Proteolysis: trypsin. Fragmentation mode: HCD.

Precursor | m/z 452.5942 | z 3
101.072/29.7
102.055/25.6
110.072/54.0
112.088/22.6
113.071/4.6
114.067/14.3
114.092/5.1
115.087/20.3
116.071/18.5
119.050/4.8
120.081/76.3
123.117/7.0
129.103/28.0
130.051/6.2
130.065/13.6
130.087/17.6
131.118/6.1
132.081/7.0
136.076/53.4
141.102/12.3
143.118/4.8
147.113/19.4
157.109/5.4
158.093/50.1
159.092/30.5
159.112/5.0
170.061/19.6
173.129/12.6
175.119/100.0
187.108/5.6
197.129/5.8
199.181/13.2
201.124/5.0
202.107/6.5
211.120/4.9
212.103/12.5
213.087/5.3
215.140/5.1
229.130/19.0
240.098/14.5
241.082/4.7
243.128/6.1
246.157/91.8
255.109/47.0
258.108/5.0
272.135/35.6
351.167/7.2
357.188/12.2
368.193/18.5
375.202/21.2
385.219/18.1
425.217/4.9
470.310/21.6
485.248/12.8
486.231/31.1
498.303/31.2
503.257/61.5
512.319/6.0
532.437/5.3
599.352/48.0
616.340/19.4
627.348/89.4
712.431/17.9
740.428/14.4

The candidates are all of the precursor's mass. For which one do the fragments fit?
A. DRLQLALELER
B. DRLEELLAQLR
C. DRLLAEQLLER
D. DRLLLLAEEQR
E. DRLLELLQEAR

E, that is, DRLLELLQEAR.

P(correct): 0.99
Peak annotations:
175.119,y(1)
246.157,y(2)
375.202,y(3)
503.257,y(4)
616.340,y(5)
272.135,b(2)
385.219,b(3)
498.303,b(4)
627.348,b(5)
740.428,b(6)
157.109,y(1)-H2O
158.093,y(1)-NH3
229.130,y(2)-NH3
357.188,y(3)-H2O
485.248,y(4)-H2O
486.231,y(4)-NH3
243.128,y(4)-H2O^2
255.109,b(2)-NH3
368.193,b(3)-NH3
470.310,a(4)
599.352,a(5)
712.431,a(6)
240.098,internal QE-H2O
258.108,internal QE
512.319,internal RLLE
101.072,imm(Q)
102.055,imm(E)
112.088,imm(R-NH3)